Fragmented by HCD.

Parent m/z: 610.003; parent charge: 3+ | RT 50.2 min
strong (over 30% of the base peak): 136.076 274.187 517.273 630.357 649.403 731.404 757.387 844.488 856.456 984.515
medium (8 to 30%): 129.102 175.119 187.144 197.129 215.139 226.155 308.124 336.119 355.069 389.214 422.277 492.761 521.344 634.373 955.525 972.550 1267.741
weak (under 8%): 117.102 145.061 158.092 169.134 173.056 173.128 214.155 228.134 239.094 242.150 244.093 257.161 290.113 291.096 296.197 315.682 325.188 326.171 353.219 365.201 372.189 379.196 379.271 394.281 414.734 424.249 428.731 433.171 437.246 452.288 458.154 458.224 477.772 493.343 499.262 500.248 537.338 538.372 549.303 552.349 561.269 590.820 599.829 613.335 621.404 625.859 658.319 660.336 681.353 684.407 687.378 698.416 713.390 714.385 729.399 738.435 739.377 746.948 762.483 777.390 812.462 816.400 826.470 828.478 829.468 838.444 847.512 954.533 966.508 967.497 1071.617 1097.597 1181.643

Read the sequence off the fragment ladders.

A precursor at m/z 610.003 with charge 3+ means a neutral mass of 1826.987 Da.

Starting from water plus a proton (19.018), the y series reads from the C-terminus:
y1 175.119: +156.101 = R
y2 274.187: +99.068 = V
y3 389.214: +115.027 = D
y4 517.273: +128.059 = Q
y5 630.357: +113.084 = L/I
y6 731.404: +101.047 = T
y7 844.488: +113.084 = L/I
y8 972.550: +128.062 = Q
y9 1071.617: +99.067 = V
y11 1267.741: +196.124 = possibly P + V
The gap from the last y ion to the whole peptide (MH+) is 560.25, which corresponds to residues left unassigned

b fragments, read from the N-terminus, starting with one proton (1.007):
b2 173.056: +172.049 = possibly D + G
b3 336.119: +163.063 = Y
b4 433.171: +97.052 = P
b5 561.269: +128.098 = K
b6 658.319: +97.050 = P
b7 757.387: +99.068 = V
b8 856.456: +99.069 = V
b9 984.515: +128.059 = Q
b10 1097.597: +113.082 = L/I

Together the steps give [gap 172.049]YPKPVVQLTLQDVR, with each open stretch written as its mass. I and L are not distinguished.

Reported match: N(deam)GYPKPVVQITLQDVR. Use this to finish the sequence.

- N(deam)G: calculated 172.048, observed 172.049
Whole peptide: calculated 1826.989 Da, measured 1826.987.

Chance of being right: 0.99
Marked peaks: 731.404 is y6; 274.187 is y2; 136.076 is imm Y; 844.488 is y7; 630.357 is y5; 517.273 is y4; 649.403 is internal-PKPVVQ; 856.456 is b8; 984.515 is b9; 757.387 is b7; 521.344 is internal-PKPVV; 226.155 is internal-PK; 972.550 is y8; 187.144 is internal-IT-CO; 389.214 is y3; 336.119 is b3; 308.124 is a3; 1267.741 is y11; 175.119 is y1; 197.129 is internal-PV; 422.277 is internal-PKPV; 955.525 is y8-NH3; 215.139 is internal-IT; 492.761 is b9^2; 634.373 is y11^2; 746.948 is y13^2; 228.134 is internal-VQ; 169.134 is internal-PV-CO; 477.772 is y8-H2O^2; 428.731 is b8^2; 599.829 is b11^2; 500.248 is y4-NH3; 296.197 is internal-PVV; 967.497 is b9-NH3; 739.377 is b7-H2O; 1071.617 is y9; 828.478 is y14^2; 173.056 is b2; 242.150 is internal-QI; 433.171 is b4; 214.155 is internal-QI-CO; 966.508 is b9-H2O; 714.385 is y6-NH3; 315.682 is y5^2; 1097.597 is b10; 590.820 is b11-H2O^2; 257.161 is y2-NH3; 537.338 is internal-PVVQI; 458.224 is internal-TLQD; 698.416 is y12^2; 838.444 is b8-H2O; 561.269 is b5; 954.533 is y8-H2O; 826.470 is y7-H2O; 738.435 is y13-NH3^2; 613.335 is y5-NH3; 244.093 is internal-QD; 625.859 is y11-NH3^2; 145.061 is a2; 713.390 is y6-H2O; 379.196 is b7^2; 549.303 is b10^2; 158.092 is y1-NH3; 499.262 is y4-H2O; 372.189 is y3-NH3; 658.319 is b6